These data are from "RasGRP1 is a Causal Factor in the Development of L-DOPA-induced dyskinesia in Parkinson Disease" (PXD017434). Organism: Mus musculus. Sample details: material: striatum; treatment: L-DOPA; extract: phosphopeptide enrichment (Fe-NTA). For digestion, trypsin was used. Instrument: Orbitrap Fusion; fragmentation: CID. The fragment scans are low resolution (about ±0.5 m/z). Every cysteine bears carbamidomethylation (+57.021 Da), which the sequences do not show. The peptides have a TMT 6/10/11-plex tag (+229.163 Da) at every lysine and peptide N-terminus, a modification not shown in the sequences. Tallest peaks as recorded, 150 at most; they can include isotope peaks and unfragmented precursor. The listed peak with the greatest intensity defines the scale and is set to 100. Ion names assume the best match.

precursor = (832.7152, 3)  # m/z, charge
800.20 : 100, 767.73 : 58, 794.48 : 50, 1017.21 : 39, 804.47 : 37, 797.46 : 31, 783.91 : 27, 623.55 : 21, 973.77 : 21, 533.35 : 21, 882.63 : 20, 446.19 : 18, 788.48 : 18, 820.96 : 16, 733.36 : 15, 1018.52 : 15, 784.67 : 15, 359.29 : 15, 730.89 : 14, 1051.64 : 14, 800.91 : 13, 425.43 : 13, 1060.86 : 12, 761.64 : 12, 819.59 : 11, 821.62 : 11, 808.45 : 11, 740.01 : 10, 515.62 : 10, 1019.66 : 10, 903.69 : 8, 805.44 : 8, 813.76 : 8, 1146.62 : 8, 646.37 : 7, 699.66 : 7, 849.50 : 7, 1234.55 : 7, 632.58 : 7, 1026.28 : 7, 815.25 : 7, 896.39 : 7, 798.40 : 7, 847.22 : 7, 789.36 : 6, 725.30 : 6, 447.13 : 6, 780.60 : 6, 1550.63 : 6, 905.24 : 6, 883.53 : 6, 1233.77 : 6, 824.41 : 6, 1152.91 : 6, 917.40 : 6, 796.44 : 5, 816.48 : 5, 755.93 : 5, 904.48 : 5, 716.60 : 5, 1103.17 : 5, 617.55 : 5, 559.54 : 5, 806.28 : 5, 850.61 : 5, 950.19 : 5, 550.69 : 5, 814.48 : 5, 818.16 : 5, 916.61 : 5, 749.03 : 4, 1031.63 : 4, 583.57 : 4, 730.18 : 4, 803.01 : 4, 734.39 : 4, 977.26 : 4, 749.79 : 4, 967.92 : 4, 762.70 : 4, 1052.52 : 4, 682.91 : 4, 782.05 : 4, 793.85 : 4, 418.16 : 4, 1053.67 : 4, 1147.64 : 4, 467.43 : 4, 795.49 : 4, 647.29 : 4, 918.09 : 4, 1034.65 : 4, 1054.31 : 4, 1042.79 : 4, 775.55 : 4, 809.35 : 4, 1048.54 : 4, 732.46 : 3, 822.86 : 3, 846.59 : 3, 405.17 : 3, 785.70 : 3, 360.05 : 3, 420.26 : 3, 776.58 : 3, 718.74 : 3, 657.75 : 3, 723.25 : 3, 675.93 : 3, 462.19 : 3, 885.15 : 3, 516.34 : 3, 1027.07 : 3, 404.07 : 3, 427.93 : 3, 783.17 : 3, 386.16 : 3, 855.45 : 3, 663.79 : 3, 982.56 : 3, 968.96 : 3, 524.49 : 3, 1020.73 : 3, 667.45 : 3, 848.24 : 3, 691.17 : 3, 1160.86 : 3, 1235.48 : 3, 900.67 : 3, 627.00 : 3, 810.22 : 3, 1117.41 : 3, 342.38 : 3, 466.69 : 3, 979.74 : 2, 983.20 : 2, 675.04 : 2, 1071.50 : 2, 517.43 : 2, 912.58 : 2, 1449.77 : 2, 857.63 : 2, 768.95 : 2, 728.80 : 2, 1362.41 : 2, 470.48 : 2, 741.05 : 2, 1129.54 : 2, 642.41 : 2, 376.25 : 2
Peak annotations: y3 +PSR at 359.29, y4 +S at 446.19, y5 +S at 533.35, y6 +L at 646.37, y7 +S at 733.36, y8 +A at 804.47, y9 +V at 903.69, y10 +D at 1018.52, y11 +Q at 1146.62, b6 at 1048.54, b10 2+ at 740.01, b11 2+ +D at 797.46, b13 2+ +VA at 882.63, b5-H3PO4 at 849.50, b5-H3PO4 2+ at 425.43, b10-H2O 2+ at 730.89, b11-H2O 2+ at 788.48, b16-H2O 2+ at 1017.21, parent-H3PO4 3+ at 800.20, y4 isotope at 447.13, y6 isotope at 647.29, y7 isotope at 734.39, y8 isotope at 805.44, b5-H3PO4 isotope at 850.61, y10 isotope at 1019.66, y11 isotope at 1147.64
Top candidate: RQS[Phospho]S[Phospho]VTSQSQDVASLSSPSR
ID confidence: toss-up, 50%
Close rivals: RQSS[Phospho]VT[Phospho]SQSQDVASLSSPSR [long shot, 10%]; RQSS[Phospho]VTS[Phospho]QSQDVASLSSPSR [long shot, 10%]; RQS[Phospho]SVTS[Phospho]QSQDVASLSSPSR [long shot, 10%]
Measured neutral mass: 2495.124 Da